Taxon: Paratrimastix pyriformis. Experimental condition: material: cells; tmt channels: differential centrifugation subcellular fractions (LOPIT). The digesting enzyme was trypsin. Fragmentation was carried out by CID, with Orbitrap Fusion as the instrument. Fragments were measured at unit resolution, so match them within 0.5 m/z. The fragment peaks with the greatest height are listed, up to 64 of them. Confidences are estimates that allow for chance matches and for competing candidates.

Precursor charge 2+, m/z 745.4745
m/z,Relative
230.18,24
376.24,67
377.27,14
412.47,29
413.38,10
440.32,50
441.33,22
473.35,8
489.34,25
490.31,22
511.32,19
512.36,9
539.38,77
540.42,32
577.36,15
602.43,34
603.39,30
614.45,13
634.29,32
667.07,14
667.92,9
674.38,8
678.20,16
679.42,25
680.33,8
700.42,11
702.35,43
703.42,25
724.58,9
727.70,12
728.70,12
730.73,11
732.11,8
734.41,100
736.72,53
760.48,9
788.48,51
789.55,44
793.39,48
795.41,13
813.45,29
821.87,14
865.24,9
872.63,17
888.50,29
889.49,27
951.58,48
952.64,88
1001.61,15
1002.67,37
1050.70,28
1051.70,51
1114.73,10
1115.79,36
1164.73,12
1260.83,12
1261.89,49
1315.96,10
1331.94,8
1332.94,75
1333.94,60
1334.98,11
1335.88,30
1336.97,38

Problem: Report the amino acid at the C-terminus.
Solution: K, lysine.

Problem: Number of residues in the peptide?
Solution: 9 residues.

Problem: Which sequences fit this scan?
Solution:
1. (tmt)-PIVYGELLK(tmt) (99%)

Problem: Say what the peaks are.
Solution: y1 (376.24) | y1 isotope (377.27) | b2 (440.32) | y2 (489.34) | a3 (511.32) | b3 (539.38) | b3 isotope (540.42) | y3 (602.43) | a4 (674.38) | b4 (702.35) | b4 isotope (703.42) | prec-18^2+ (736.72) | y5 (788.48) | b6 (888.50) | y6 (951.58) | b7 (1001.61) | y7 (1050.70) | b8 (1114.73)

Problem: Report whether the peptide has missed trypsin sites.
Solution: Missed cleavages: none.

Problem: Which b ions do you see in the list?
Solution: b2, b3, b4, b6, b7 and b8.